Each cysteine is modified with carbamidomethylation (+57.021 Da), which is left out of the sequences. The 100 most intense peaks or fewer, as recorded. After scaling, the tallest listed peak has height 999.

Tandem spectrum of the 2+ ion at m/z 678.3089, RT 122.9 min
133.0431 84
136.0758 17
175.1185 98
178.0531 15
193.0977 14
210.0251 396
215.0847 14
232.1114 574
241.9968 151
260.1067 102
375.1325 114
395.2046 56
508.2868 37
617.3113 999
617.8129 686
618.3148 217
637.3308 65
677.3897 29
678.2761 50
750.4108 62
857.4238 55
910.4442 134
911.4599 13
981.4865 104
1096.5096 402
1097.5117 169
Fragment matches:
- y1, 175.1185
- y3, 395.2046
- y4, 508.2868
- y5, 637.3308
- y6, 750.4108
- y7, 910.4442
- y8, 981.4865
- y9, 1096.5096
- b2, 260.1067
- b3, 375.1325
- a1, 133.0431
- a2, 232.1114
- imm. Y, 136.0758
- y9 iso1, 1097.5117
Candidates, best first:
* CVDACIEIGYR (prob. 99%)
Modifications: only the fixed ones | Formula: C56H90N16O19S2 | Precursor error: +1.7 ppm | Bonds covered: 8 of 10 | From protein: Biotin carboxylase (accC, Q88QD6) | Residues: 263-273 | Organism: Pseudomonas putida

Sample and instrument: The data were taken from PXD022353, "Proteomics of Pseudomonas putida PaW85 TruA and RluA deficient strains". The sample comes from Pseudomonas putida KT2440. Conditions of this sample: strain: PaW85 (KT2440 isogenic); material: whole cells; genotype: truA deletion; medium: M9 glucose + casamino acids; time: mid-log phase. Peptides were generated by digestion with trypsin. Acquisition instrument: LTQ Orbitrap XL.